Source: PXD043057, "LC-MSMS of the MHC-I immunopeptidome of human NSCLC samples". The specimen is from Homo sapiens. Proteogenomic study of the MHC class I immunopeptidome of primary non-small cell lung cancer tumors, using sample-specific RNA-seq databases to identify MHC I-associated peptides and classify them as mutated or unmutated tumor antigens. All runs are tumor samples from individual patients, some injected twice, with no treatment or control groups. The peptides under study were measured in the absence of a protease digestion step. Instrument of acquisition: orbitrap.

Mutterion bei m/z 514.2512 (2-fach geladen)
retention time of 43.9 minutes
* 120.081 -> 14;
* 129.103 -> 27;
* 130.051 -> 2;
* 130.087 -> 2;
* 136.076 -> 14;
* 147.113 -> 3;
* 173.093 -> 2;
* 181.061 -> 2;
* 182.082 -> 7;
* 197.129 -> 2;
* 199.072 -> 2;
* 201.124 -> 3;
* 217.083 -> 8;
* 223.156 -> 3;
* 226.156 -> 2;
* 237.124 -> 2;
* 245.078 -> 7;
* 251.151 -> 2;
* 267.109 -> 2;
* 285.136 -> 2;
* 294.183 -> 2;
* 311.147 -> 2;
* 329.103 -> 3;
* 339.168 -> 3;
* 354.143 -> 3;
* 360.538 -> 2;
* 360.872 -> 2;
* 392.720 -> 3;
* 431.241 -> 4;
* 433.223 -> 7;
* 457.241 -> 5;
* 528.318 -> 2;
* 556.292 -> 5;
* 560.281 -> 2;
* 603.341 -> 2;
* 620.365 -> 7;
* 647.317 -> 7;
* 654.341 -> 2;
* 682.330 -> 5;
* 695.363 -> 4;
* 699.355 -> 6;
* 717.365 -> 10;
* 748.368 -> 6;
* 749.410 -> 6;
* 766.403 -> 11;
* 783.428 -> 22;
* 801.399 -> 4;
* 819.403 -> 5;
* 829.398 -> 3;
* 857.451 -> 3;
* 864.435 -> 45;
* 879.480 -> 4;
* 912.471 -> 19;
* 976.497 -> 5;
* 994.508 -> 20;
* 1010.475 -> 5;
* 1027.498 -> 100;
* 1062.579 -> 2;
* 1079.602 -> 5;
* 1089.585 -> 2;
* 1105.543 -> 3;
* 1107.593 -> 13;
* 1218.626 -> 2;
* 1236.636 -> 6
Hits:
1. DEARARFY	confident, 99%
PTMs: none; Molecular formula: C45H66N14O14; Precursor mass error: -0.4 ppm; Matched intensity: 46%; Bond coverage: 5 of 7; Protein: Protein kinase C eta type (PRKCH, P24723); Residues: 452-459; Species: Homo sapiens; Measured neutral mass: 1026.488 Da
Interpreted peaks:
* 120.081 -> 14 F immonium;
* 129.103 -> 27 unknown;
* 130.051 -> 2 unknown;
* 130.087 -> 2 unknown;
* 136.076 -> 14 Y immonium;
* 147.113 -> 3 unknown;
* 173.093 -> 2 unknown;
* 181.061 -> 2 unknown;
* 182.082 -> 7 y1;
* 197.129 -> 2 unknown;
* 199.072 -> 2 unknown;
* 201.124 -> 3 unknown;
* 217.083 -> 8 a2;
* 223.156 -> 3 unknown;
* 226.156 -> 2 unknown;
* 237.124 -> 2 unknown;
* 245.078 -> 7 b2;
* 251.151 -> 2 unknown;
* 267.109 -> 2 unknown;
* 285.136 -> 2 unknown;
* 294.183 -> 2 unknown;
* 311.147 -> 2 unknown;
* 329.103 -> 3 unknown;
* 339.168 -> 3 unknown;
* 354.143 -> 3 unknown;
* 360.538 -> 2 unknown;
* 360.872 -> 2 unknown;
* 392.720 -> 3 unknown;
* 431.241 -> 4 unknown;
* 433.223 -> 7 unknown;
* 457.241 -> 5 unknown;
* 528.318 -> 2 unknown;
* 556.292 -> 5 y4;
* 560.281 -> 2 unknown;
* 603.341 -> 2 unknown;
* 620.365 -> 7 unknown;
* 647.317 -> 7 unknown;
* 654.341 -> 2 unknown;
* 682.330 -> 5 b6-NH3;
* 695.363 -> 4 y5-NH3;
* 699.355 -> 6 b6;
* 717.365 -> 10 unknown;
* 748.368 -> 6 unknown;
* 749.410 -> 6 unknown;
* 766.403 -> 11 y6-NH3;
* 783.428 -> 22 y6;
* 801.399 -> 4 unknown;
* 819.403 -> 5 unknown;
* 829.398 -> 3 b7-NH3;
* 857.451 -> 3 unknown;
* 864.435 -> 45 unknown;
* 879.480 -> 4 unknown;
* 912.471 -> 19 y7;
* 976.497 -> 5 unknown;
* 994.508 -> 20 unknown;
* 1010.475 -> 5 unknown;
* 1027.498 -> 100 precursor;
* 1062.579 -> 2 unknown;
* 1079.602 -> 5 unknown;
* 1089.585 -> 2 unknown;
* 1105.543 -> 3 unknown;
* 1107.593 -> 13 unknown;
* 1218.626 -> 2 unknown;
* 1236.636 -> 6 unknown